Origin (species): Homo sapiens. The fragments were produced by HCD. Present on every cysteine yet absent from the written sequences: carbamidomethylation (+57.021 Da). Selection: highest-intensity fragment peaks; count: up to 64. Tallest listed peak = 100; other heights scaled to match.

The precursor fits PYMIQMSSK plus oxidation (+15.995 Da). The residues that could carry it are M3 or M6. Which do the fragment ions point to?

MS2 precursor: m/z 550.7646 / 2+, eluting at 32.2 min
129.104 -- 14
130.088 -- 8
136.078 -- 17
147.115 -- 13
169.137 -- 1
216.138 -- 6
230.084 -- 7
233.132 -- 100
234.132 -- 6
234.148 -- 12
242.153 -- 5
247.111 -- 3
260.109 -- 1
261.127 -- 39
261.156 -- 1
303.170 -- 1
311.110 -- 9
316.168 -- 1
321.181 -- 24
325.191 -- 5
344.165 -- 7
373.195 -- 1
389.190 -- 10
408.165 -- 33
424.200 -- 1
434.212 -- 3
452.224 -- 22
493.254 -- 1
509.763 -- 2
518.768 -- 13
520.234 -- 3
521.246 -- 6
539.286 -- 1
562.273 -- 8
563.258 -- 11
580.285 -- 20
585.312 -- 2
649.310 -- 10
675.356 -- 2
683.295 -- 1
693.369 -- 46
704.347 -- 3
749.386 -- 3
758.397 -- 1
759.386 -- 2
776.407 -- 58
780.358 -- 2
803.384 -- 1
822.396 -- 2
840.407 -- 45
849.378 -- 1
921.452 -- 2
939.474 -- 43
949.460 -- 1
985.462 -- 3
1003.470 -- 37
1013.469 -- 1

The residue carrying it is M3: PYM(ox)IQMSSK. For b3 at 408.165, y4 at 452.224 and y6 at 693.369, M3 gives a match and placement on M6 gives none.

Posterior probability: 99%
Fragment ions:
a2: 233.132
y7-CH4SO: 776.407
y6: 693.369
y7: 840.407
y8-CH4SO: 939.474
b2: 261.127
y8: 1003.470
b3: 408.165
y3: 321.181
y4: 452.224
y5: 580.285
immonium Y: 136.078
y1-H2O: 129.104
precursor-CH4SO(2+): 518.768
y1: 147.115
y2: 234.148
y5-NH3: 563.258
M(ox)IQ internal: 389.190
b5: 649.310
YM(ox) internal: 311.110
y1-NH3: 130.088
y5-H2O: 562.273
b3-CH4SO: 344.165
y2-H2O: 216.138
b4: 521.246
IQ internal: 242.153
y4-H2O: 434.212
y8-H2O: 985.462
M(ox)IQM internal: 520.234
b5-CH4SO: 585.312
y7-H2O: 822.396
b6: 780.358
y6-H2O: 675.356
a4: 493.254
y3-H2O: 303.170
QM internal: 260.109
IQM internal: 373.195
b7-H2O: 849.378
b7-CH4SO: 803.384